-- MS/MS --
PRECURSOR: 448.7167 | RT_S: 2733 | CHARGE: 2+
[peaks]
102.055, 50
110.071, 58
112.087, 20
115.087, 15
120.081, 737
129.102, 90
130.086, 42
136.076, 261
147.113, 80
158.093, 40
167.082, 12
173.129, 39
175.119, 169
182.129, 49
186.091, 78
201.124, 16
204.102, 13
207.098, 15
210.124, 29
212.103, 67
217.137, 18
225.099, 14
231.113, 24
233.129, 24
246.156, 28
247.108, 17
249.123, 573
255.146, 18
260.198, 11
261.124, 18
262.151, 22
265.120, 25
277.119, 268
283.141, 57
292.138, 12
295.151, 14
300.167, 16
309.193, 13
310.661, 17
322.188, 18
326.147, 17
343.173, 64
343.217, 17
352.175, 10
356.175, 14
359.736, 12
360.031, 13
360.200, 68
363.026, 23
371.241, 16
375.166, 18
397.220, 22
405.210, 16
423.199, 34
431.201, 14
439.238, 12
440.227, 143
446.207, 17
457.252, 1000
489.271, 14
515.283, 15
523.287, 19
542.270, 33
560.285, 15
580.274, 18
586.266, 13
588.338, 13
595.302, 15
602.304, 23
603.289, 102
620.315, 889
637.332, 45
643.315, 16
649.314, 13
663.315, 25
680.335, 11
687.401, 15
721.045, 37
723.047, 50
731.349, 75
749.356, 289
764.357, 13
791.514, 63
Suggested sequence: FEYPNAR [high, 99%]
Calculated mass: 895.4188 Da; Precursor mass error: +0.0 ppm; Share of listed intensity explained: 78%; Bond coverage: 6 of 6; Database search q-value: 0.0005
Annotated peaks:
| m/z | ion |
|---|---|
| 102.055 | Imm-E |
| 112.087 | Imm-R-NH3 |
| 120.081 | Imm-F |
| 136.076 | Imm-Y |
| 158.093 | y1-NH3 |
| 175.119 | y1 |
| 212.103 | internal-PN |
| 233.129 | internal-YP-CO |
| 246.156 | y2 |
| 249.123 | a2 |
| 261.124 | internal-YP |
| 277.119 | b2 |
| 283.141 | internal-PNA |
| 310.661 | y5^2 |
| 343.173 | y3-NH3 |
| 360.200 | y3 |
| 375.166 | internal-YPN |
| 439.238 | y4-H2O |
| 440.227 | y4-NH3 |
| 446.207 | internal-YPNA |
| 457.252 | y4 |
| 603.289 | y5-NH3 |
| 620.315 | y5 |
| 731.349 | y6-H2O |
| 749.356 | y6 |

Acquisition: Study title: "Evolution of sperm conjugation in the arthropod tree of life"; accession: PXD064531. The sample: organism: Cuerna striata; material: spermatostyles (pooled from several males); extract: SDS-PAGE gel slice, in-gel tryptic digest; fraction: gel slice 2. Digestion protease: trypsin. Instrument = Orbitrap Fusion Lumos.